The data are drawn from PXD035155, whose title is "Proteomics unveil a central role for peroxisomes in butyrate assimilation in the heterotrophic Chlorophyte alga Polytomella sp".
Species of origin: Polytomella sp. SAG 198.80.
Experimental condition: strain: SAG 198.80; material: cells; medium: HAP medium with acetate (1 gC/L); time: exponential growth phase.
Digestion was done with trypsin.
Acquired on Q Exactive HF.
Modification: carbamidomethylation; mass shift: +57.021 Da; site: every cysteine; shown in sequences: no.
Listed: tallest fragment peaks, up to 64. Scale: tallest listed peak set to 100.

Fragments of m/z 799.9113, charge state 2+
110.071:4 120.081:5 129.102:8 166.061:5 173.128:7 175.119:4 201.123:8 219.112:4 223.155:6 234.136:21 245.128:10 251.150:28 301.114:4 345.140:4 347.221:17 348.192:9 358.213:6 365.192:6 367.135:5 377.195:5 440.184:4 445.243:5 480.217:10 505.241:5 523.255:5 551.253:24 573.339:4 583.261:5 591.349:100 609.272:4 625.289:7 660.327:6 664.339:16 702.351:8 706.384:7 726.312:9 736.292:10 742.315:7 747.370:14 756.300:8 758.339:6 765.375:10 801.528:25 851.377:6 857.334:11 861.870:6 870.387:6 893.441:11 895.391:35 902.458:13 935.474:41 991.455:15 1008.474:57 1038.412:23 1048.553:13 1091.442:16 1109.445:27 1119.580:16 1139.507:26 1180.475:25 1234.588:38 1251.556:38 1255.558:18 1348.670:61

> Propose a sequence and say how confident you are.
#1 LHNDALTQDPFISK (confidence 0.99)

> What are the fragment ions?
* 591.349 = y5
* 706.384 = y6
* 935.474 = y8
* 1048.553 = y9
* 1348.670 = y12
* 251.150 = b2
* 365.192 = b3
* 480.217 = b4
* 551.253 = b5
* 664.339 = b6
* 765.375 = b7
* 893.441 = b8
* 1008.474 = b9
* 129.102 = y1-H2O
* 573.339 = y5-H2O
* 747.370 = b7-H2O
* 991.455 = b9-NH3
* 1234.588 = b11-H2O
* 223.155 = a2
* 173.128 = internal-IS-CO
* 201.123 = internal-IS
* 245.128 = internal-PF
* 301.114 = internal-NDA
* 345.140 = internal-TQD
* 348.192 = internal-FIS
* 358.213 = internal-PFI
* 367.135 = internal-HND
* 445.243 = internal-PFIS
* 110.071 = immonium H
* 120.081 = immonium F

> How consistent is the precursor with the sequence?
-1.2 ppm, based on a calculated m/z of 799.9123.

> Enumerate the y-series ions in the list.
y5, y6, y8, y9 and y12.

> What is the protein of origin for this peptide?
FAD-binding domain-containing protein (PPAR00522_LOCUS5801, A0A7S0UUD0, Polytomella parva), residues 306 to 319.